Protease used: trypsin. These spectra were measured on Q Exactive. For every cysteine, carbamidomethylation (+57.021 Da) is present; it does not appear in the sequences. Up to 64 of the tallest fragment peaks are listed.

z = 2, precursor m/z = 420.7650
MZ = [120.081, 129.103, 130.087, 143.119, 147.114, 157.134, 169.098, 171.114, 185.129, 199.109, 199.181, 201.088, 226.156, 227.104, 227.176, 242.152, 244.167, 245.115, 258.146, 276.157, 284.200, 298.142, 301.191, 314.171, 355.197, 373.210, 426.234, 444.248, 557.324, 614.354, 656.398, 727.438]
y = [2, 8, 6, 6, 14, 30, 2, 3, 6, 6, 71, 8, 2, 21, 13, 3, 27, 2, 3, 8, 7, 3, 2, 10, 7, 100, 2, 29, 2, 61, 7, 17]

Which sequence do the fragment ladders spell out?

The precursor ion at m/z 420.7650 carries charge 2+, so its neutral mass is 839.515 Da.

y ladder, starting at 19.018 for water plus a proton, read from the C-terminus:
y1 147.114: +128.096 = K
y2 276.157: +129.043 = E
y3 373.210: +97.053 = P
y4 444.248: +71.038 = A
y6 614.354: +170.106 = a gap that could be A + V, or G + L/I
y7 727.438: +113.084 = L/I
What remains between the final y ion and the whole peptide (MH+)? 113.08 = L/I

Starting from a proton (1.007), the b series reads from the N-terminus:
b2 227.176: +226.169 = a mass that would fit L/I + L/I
b3 284.200: +57.024 = G

Between the cleavages of b 284.200 and y 444.248, by the precursor mass: 113.08 = L/I

LLGIAPEK matches; calculated mass 839.512 Da. The ladders do not distinguish L from I.

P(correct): 0.99
Interpreted peaks: y1 = 147.114 | y2 = 276.157 | y3 = 373.210 | y4 = 444.248 | y6 = 614.354 | y7 = 727.438 | b2 = 227.176 | b3 = 284.200 | y1-H2O = 129.103 | y1-NH3 = 130.087 | y2-H2O = 258.146 | y3-H2O = 355.197 | y4-H2O = 426.234 | a2 = 199.181 | internal LG-CO = 143.119 | internal IA-CO = 157.134 | internal AP = 169.098 | internal LG = 171.114 | internal IA = 185.129 | internal PE-CO = 199.109 | internal PE = 227.104 | internal GIA = 242.152 | internal APE = 298.142